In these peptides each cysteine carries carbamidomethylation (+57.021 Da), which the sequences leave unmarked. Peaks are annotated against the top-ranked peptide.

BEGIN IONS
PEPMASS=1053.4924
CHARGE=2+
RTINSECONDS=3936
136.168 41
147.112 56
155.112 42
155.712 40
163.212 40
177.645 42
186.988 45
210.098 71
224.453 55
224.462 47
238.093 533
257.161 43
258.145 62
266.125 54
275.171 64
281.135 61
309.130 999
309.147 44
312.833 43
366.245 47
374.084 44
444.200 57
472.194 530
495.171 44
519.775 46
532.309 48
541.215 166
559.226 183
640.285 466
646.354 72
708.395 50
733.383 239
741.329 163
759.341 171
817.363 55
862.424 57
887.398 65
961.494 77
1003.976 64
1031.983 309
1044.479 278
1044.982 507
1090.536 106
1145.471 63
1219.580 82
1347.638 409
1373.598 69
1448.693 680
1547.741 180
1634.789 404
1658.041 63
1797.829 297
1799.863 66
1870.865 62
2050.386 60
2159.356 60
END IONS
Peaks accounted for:
b3	309.130
y14	1448.693
b2	238.093
b4	472.194
precursor-NH3++	1044.982
b6-H2O	640.285
y13	1347.638
y16	1634.789
precursor-H2O++	1044.479
y7	733.383
b5	559.226
y15	1547.741
b7	759.341
b5-H2O	541.215
b7-H2O	741.329
y10	1090.536
y11	1219.580
y9	961.494
y6	646.354
a2	210.098
b13	1373.598
b9	887.398
y2	275.171
y2-NH3	258.145
a3	281.135
a4	444.200
y8	862.424
y1	147.112
y5	532.309
y2-H2O	257.161
Suggested sequence: [Carbamyl]-GHAYSVTGAEEVESNGSLQK, 99%
PTMs: carbamylation on the N-terminus
Formula: C87H136N26O35
Calculated monoisotopic mass: 2104.9661 Da
Mass error: +1.9 ppm
Explained intensity: 79%
Cleavages seen: 15 of 19
Observed mass: 2104.970 Da

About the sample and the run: Sample species: Homo sapiens. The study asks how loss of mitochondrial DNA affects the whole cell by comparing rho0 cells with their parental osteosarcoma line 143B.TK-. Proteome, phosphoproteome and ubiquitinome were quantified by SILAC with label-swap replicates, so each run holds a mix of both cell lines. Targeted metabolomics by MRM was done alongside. Recorded for this sample: material: cells; strain: 143B.TK- and its rho0 derivative (mixed); method: SILAC labelling, Q Exactive; silac mix: rho0 cells versus parental 143B.TK- cells. Digested with trypsin. Peptide fragmentation: HCD.